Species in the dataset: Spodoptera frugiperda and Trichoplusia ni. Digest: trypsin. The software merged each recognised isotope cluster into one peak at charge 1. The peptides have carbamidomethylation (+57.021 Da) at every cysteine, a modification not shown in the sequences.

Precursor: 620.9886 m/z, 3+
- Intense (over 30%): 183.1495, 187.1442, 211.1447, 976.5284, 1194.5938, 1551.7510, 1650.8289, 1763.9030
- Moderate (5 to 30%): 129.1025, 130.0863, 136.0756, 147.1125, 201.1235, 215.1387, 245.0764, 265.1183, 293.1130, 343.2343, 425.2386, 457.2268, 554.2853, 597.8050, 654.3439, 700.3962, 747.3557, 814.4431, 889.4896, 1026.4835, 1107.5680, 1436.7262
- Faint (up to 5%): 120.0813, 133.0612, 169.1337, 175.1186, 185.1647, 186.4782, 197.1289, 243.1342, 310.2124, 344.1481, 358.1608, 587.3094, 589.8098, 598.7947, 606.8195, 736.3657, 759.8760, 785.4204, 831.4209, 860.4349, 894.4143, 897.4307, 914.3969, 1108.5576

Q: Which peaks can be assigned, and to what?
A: [(120.0813, "imm F"), (129.1025, "y1-H2O"), (130.0863, "y1-NH3"), (147.1125, "y1"), (169.1337, "internal PV-CO"), (183.1495, "a2"), (197.1289, "internal PV"), (201.1235, "internal IS"), (211.1447, "b2"), (215.1387, "internal EI-CO"), (243.1342, "internal EI"), (245.0764, "internal DE"), (310.2124, "b3"), (343.2343, "y3"), (344.1481, "internal VDE"), (358.1608, "internal DEI"), (425.2386, "b4"), (457.2268, "internal LVDE"), (554.2853, "b5"), (597.8050, "y11^2"), (654.3439, "y12^2"), (759.8760, "b14^2"), (889.4896, "y8"), (976.5284, "y9"), (1107.5680, "y10"), (1194.5938, "y11"), (1436.7262, "y13"), (1551.7510, "y14"), (1650.8289, "y15"), (1763.9030, "y16")]

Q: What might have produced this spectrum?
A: PLVDEISMSGGFREPVK
Match confidence: 99%

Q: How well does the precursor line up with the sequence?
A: Theoretical m/z 620.9890; mass error -0.6 ppm.

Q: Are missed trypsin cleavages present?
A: It contains 1, located after R13.